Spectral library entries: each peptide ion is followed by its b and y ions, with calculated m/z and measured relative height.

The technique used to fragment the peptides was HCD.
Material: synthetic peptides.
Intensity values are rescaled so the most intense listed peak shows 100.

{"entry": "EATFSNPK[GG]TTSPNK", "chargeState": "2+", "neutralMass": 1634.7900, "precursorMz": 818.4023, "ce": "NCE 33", "peaks": [
  {"Mz": 147.113, "int": 4, "ion": "y1"},
  {"Mz": 201.087, "int": 15, "ion": "b2"},
  {"Mz": 261.156, "int": 5, "ion": "y2"},
  {"Mz": 302.135, "int": 18, "ion": "b3"},
  {"Mz": 358.208, "int": 35, "ion": "y3"},
  {"Mz": 445.241, "int": 18, "ion": "y4"},
  {"Mz": 449.203, "int": 1, "ion": "b4"},
  {"Mz": 493.767, "int": 25, "ion": "y8++"},
  {"Mz": 536.235, "int": 3, "ion": "b5"},
  {"Mz": 546.288, "int": 15, "ion": "y5"},
  {"Mz": 550.788, "int": 3, "ion": "y9++"},
  {"Mz": 594.304, "int": 2, "ion": "y10++"},
  {"Mz": 647.336, "int": 27, "ion": "y6"},
  {"Mz": 650.278, "int": 2, "ion": "b6"},
  {"Mz": 667.839, "int": 3, "ion": "y11++"},
  {"Mz": 718.362, "int": 2, "ion": "y12++"},
  {"Mz": 889.474, "int": 9, "ion": "y7"},
  {"Mz": 986.527, "int": 100, "ion": "y8"},
  {"Mz": 1100.569, "int": 27, "ion": "y9"},
  {"Mz": 1187.601, "int": 42, "ion": "y10"},
  {"Mz": 1334.670, "int": 11, "ion": "y11"},
  {"Mz": 1435.718, "int": 4, "ion": "y12"}
]}

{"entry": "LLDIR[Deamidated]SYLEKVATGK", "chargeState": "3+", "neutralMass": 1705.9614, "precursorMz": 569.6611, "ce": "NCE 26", "peaks": [
  {"Mz": 204.134, "int": 2, "ion": "y2"},
  {"Mz": 227.175, "int": 24, "ion": "b2"},
  {"Mz": 305.182, "int": 2, "ion": "y3"},
  {"Mz": 342.202, "int": 11, "ion": "b3"},
  {"Mz": 376.219, "int": 2, "ion": "y4"},
  {"Mz": 423.258, "int": 1, "ion": "y8++"},
  {"Mz": 455.286, "int": 2, "ion": "b4"},
  {"Mz": 475.287, "int": 2, "ion": "y5"},
  {"Mz": 504.790, "int": 1, "ion": "y9++"},
  {"Mz": 548.306, "int": 12, "ion": "y10++"},
  {"Mz": 603.382, "int": 2, "ion": "y6"},
  {"Mz": 626.848, "int": 14, "ion": "y11++"},
  {"Mz": 683.390, "int": 12, "ion": "y12++"},
  {"Mz": 740.904, "int": 100, "ion": "y13++"},
  {"Mz": 797.446, "int": 23, "ion": "y14++"},
  {"Mz": 845.509, "int": 3, "ion": "y8"},
  {"Mz": 1008.572, "int": 2, "ion": "y9"},
  {"Mz": 1095.604, "int": 6, "ion": "y10"}
]}

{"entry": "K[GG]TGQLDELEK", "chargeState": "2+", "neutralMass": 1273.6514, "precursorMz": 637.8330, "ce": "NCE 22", "peaks": [
  {"Mz": 147.113, "int": 14, "ion": "y1"},
  {"Mz": 276.155, "int": 14, "ion": "y2"},
  {"Mz": 344.193, "int": 41, "ion": "b2"},
  {"Mz": 389.239, "int": 10, "ion": "y3"},
  {"Mz": 401.214, "int": 5, "ion": "b3"},
  {"Mz": 500.259, "int": 3, "ion": "b8++"},
  {"Mz": 518.282, "int": 16, "ion": "y4"},
  {"Mz": 529.273, "int": 12, "ion": "b4"},
  {"Mz": 564.780, "int": 1, "ion": "b9++"},
  {"Mz": 633.309, "int": 17, "ion": "y5"},
  {"Mz": 642.357, "int": 20, "ion": "b5"},
  {"Mz": 746.393, "int": 21, "ion": "y6"},
  {"Mz": 757.384, "int": 16, "ion": "b6"},
  {"Mz": 874.452, "int": 8, "ion": "y7"},
  {"Mz": 886.427, "int": 11, "ion": "b7"},
  {"Mz": 931.473, "int": 100, "ion": "y8"},
  {"Mz": 999.511, "int": 14, "ion": "b8"},
  {"Mz": 1032.521, "int": 23, "ion": "y9"},
  {"Mz": 1128.553, "int": 21, "ion": "b9"}
]}

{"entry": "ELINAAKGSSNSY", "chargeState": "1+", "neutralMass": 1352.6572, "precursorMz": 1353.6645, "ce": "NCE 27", "peaks": [
  {"Mz": 243.134, "int": 9, "ion": "b2"},
  {"Mz": 356.218, "int": 6, "ion": "b3"},
  {"Mz": 470.261, "int": 8, "ion": "b4"},
  {"Mz": 541.298, "int": 34, "ion": "b5"},
  {"Mz": 612.335, "int": 42, "ion": "b6"},
  {"Mz": 740.430, "int": 17, "ion": "b7"},
  {"Mz": 742.337, "int": 100, "ion": "y7"},
  {"Mz": 797.452, "int": 29, "ion": "b8"},
  {"Mz": 813.374, "int": 53, "ion": "y8"},
  {"Mz": 971.516, "int": 19, "ion": "b10"},
  {"Mz": 998.454, "int": 48, "ion": "y10"},
  {"Mz": 1085.559, "int": 23, "ion": "b11"},
  {"Mz": 1111.538, "int": 13, "ion": "y11"},
  {"Mz": 1172.591, "int": 58, "ion": "b12"},
  {"Mz": 1224.622, "int": 5, "ion": "y12"}
]}

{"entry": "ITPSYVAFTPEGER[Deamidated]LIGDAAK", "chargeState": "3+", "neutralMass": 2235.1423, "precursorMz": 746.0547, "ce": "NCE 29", "peaks": [
  {"Mz": 147.113, "int": 4, "ion": "y1"},
  {"Mz": 215.139, "int": 50, "ion": "b2"},
  {"Mz": 218.150, "int": 9, "ion": "y2"},
  {"Mz": 289.187, "int": 20, "ion": "y3"},
  {"Mz": 404.214, "int": 9, "ion": "y4"},
  {"Mz": 461.235, "int": 70, "ion": "y5"},
  {"Mz": 574.320, "int": 60, "ion": "y6"},
  {"Mz": 628.828, "int": 100, "ion": "y12++"},
  {"Mz": 661.356, "int": 9, "ion": "b6"},
  {"Mz": 679.352, "int": 43, "ion": "y13++"},
  {"Mz": 687.404, "int": 54, "ion": "y7"},
  {"Mz": 732.393, "int": 6, "ion": "b7"},
  {"Mz": 879.461, "int": 21, "ion": "b8"},
  {"Mz": 980.509, "int": 5, "ion": "b9"},
  {"Mz": 1030.553, "int": 9, "ion": "y10"},
  {"Mz": 1256.648, "int": 40, "ion": "y12"}
]}

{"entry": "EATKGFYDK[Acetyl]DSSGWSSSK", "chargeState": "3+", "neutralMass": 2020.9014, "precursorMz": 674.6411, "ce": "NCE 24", "peaks": [
  {"Mz": 147.113, "int": 7, "ion": "y1"},
  {"Mz": 201.087, "int": 9, "ion": "b2"},
  {"Mz": 234.145, "int": 12, "ion": "y2"},
  {"Mz": 321.177, "int": 15, "ion": "y3"},
  {"Mz": 369.674, "int": 4, "ion": "y7++"},
  {"Mz": 408.209, "int": 40, "ion": "y4"},
  {"Mz": 413.190, "int": 12, "ion": "y8++"},
  {"Mz": 541.761, "int": 4, "ion": "b9++"},
  {"Mz": 555.757, "int": 31, "ion": "y10++"},
  {"Mz": 594.288, "int": 20, "ion": "y5"},
  {"Mz": 599.275, "int": 18, "ion": "b10++"},
  {"Mz": 613.270, "int": 15, "ion": "y11++"},
  {"Mz": 634.320, "int": 14, "ion": "b6"},
  {"Mz": 642.791, "int": 12, "ion": "b11++"},
  {"Mz": 651.310, "int": 94, "ion": "y6"},
  {"Mz": 694.802, "int": 13, "ion": "y12++"},
  {"Mz": 738.342, "int": 72, "ion": "y7"},
  {"Mz": 768.336, "int": 4, "ion": "y13++"},
  {"Mz": 797.383, "int": 11, "ion": "b7"},
  {"Mz": 825.374, "int": 96, "ion": "y8"},
  {"Mz": 860.894, "int": 3, "ion": "y15++"},
  {"Mz": 911.418, "int": 92, "ion": "y16++"},
  {"Mz": 912.410, "int": 35, "ion": "b8"},
  {"Mz": 940.401, "int": 100, "ion": "y9"},
  {"Mz": 946.937, "int": 3, "ion": "y17++"},
  {"Mz": 1082.515, "int": 3, "ion": "b9"},
  {"Mz": 1110.506, "int": 9, "ion": "y10"},
  {"Mz": 1197.542, "int": 3, "ion": "b10"}
]}

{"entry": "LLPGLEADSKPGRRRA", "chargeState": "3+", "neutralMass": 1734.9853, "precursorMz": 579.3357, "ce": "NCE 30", "peaks": [
  {"Mz": 227.175, "int": 17, "ion": "b2"},
  {"Mz": 464.283, "int": 14, "ion": "y8++"},
  {"Mz": 557.315, "int": 9, "ion": "y10++"},
  {"Mz": 621.837, "int": 11, "ion": "y11++"},
  {"Mz": 678.379, "int": 9, "ion": "y12++"},
  {"Mz": 706.889, "int": 23, "ion": "y13++"},
  {"Mz": 755.416, "int": 100, "ion": "y14++"}
]}

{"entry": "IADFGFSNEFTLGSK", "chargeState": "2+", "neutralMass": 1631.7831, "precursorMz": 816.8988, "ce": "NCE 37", "peaks": [
  {"Mz": 147.113, "int": 18, "ion": "y1"},
  {"Mz": 185.128, "int": 61, "ion": "b2"},
  {"Mz": 234.145, "int": 20, "ion": "y2"},
  {"Mz": 291.166, "int": 71, "ion": "y3"},
  {"Mz": 300.155, "int": 100, "ion": "b3"},
  {"Mz": 404.250, "int": 60, "ion": "y4"},
  {"Mz": 447.224, "int": 2, "ion": "b4"},
  {"Mz": 504.245, "int": 3, "ion": "b5"},
  {"Mz": 505.298, "int": 62, "ion": "y5"},
  {"Mz": 652.366, "int": 44, "ion": "y6"},
  {"Mz": 781.409, "int": 19, "ion": "y7"},
  {"Mz": 895.452, "int": 23, "ion": "y8"},
  {"Mz": 982.484, "int": 51, "ion": "y9"},
  {"Mz": 1129.552, "int": 15, "ion": "y10"},
  {"Mz": 1186.574, "int": 34, "ion": "y11"},
  {"Mz": 1333.642, "int": 9, "ion": "y12"},
  {"Mz": 1448.669, "int": 6, "ion": "y13"},
  {"Mz": 1519.706, "int": 3, "ion": "y14"}
]}